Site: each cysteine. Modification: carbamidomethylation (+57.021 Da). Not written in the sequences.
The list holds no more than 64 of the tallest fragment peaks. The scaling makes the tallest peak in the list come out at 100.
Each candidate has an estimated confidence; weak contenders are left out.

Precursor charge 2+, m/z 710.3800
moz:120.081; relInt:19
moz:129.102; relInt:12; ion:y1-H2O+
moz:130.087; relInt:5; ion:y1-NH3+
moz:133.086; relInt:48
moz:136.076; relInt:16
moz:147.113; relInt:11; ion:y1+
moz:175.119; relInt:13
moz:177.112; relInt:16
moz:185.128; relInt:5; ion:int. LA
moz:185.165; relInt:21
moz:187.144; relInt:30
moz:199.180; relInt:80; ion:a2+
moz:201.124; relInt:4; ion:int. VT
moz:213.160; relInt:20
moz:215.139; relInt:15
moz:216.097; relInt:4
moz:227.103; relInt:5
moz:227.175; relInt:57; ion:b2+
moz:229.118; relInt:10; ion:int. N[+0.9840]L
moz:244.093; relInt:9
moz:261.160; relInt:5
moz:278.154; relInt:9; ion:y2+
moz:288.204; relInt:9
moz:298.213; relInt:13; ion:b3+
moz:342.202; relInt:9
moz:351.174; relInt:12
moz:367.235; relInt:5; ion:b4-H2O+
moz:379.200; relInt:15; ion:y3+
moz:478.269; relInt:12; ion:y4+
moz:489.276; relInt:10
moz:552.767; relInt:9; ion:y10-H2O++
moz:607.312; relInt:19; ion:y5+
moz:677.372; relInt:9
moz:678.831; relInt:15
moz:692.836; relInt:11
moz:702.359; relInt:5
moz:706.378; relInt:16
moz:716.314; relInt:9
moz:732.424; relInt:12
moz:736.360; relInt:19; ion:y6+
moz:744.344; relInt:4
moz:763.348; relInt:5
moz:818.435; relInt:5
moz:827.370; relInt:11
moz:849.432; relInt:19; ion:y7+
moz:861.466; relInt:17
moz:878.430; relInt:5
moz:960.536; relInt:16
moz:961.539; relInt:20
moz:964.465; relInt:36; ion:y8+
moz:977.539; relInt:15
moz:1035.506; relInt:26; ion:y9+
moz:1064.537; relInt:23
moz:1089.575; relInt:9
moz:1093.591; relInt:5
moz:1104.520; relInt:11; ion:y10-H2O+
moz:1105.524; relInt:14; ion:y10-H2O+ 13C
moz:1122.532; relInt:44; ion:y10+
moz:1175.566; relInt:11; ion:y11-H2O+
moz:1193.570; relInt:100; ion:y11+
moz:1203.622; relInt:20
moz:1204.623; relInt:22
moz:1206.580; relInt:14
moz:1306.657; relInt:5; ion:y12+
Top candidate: LLASAN[+0.9840]LEEVTMK [strong, 90%]
PTMs: deamidation on N6; Formula: C61H106N14O22S; Calculated mass: 1418.7327 Da; Matched intensity: 51%; Backbone bonds with an ion: 12 of 12; Organism: Homo sapiens; Neutral mass: 1418.745 Da; Residues whose order the peaks leave open: none

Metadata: The sample material stems from Homo sapiens. Conditions of this sample: run type: fraction series; strain: HEK293; material: cells; fraction: 09. Proteolytic enzyme: trypsin. Fragmented by HCD.